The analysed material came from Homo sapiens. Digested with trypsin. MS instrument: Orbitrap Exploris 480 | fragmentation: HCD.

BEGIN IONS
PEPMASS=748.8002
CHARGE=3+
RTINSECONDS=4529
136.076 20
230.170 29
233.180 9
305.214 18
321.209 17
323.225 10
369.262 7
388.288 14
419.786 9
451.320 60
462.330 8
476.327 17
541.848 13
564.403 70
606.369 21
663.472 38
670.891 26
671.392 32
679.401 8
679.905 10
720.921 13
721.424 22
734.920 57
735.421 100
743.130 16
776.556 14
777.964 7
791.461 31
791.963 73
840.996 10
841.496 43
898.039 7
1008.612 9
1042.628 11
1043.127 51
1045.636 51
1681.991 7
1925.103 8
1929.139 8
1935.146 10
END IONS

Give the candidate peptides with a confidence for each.
(+304.21)-K(+304.21)TIMEEQLVLK(+304.21)
Assignment confidence: 0.99

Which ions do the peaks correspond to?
{"451.320": "y1", "564.403": "y2", "663.472": "y3", "776.556": "y4", "369.262": "b1++", "419.786": "b2++", "476.327": "b3++", "541.848": "b4++", "606.369": "b5++", "670.891": "b6++", "734.920": "b7++", "791.461": "b8++", "840.996": "b9++", "305.214": "cleaved tag", "671.392": "b6++ isotope", "735.421": "b7++ isotope"}

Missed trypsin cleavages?
Missed sites: 1, after K1.

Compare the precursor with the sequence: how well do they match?
Calculation gives m/z 748.7988, hence an error of +1.9 ppm.